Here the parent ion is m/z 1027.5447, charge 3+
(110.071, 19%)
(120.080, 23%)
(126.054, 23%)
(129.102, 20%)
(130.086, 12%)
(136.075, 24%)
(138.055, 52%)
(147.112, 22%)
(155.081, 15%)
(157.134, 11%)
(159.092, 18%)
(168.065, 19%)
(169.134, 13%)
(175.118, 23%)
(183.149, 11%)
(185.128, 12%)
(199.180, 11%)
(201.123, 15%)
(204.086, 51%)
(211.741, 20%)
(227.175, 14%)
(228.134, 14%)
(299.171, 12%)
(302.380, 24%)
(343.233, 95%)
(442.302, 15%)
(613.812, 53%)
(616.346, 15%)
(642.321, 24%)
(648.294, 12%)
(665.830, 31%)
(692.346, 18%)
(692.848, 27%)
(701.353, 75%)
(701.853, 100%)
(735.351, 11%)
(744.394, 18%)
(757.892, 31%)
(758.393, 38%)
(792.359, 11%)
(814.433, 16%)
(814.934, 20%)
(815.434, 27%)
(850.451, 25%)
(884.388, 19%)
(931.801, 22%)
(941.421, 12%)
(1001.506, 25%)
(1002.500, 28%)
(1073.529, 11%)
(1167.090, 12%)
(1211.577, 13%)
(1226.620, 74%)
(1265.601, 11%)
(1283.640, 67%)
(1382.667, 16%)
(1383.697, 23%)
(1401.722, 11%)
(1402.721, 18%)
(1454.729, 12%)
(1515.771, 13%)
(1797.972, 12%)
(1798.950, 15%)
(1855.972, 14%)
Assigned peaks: 147.112 y1 +K, 343.233 y3 +PV, 442.302 y4 +V, 616.346 y5 +C(+71.04), 744.394 y6 +Q, 815.434 y7 +A, 1001.506 y9 +GE, 1226.620 y12 +PGA, 613.812 y12 2+, 1283.640 y13 +G, 642.321 y13 2+, 792.359 b6, 1002.500 b8 +PL, 665.830 b11 2+ +TLN, 701.353 b12 2+ +A, 757.892 b13 2+ +L, 814.433 b14 2+ +L, 1797.972 b16 +AV, 129.102 y1-H2O, 130.086 y1-NH3, 1383.697 b12-H2O, 692.346 b12-H2O 2+, 692.848 b12-NH3 2+, 155.081 internal GP, 157.134 internal AL-CO, 185.128 internal AL, 199.180 internal LL-CO, 227.175 internal LL, 228.134 internal LN, 299.171 internal LNA, 136.075 imm. Y, 701.853 b12 2+ isotope, 758.393 b13 2+ isotope, 814.934 b14 2+ isotope, 1798.950 b16 isotope
Top hit: EDVEYRPLTLNALLAVGPGAGEAQC(+71.04)VPVK
Match probability: 0.90
Mods: propionamide on C25
Molecular formula: C136H222N36O43S
Mass error: +3.6 ppm
Explained intensity: 65%
Backbone bonds with an ion: 15 of 28
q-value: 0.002
Protein match: Plexin-B1 (Plxnb1, Q8CJH3)
Location: 1726-1754
Protein's organism: Mus musculus
Order not fixed by the main ion series: E1-R6, P7-L8, T9-N11, A15-V16, P18-A20, G21-E22, P27-V28

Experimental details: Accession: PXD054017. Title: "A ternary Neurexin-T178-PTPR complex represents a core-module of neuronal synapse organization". Organisms in this study: Mus musculus and Rattus norvegicus. Conditions of this sample: material: brain membrane fraction; treatment: none (input membranes); method: Q Exactive HF-X, HCD top25. Proteins were cut into peptides with trypsin. The method of fragmentation was HCD.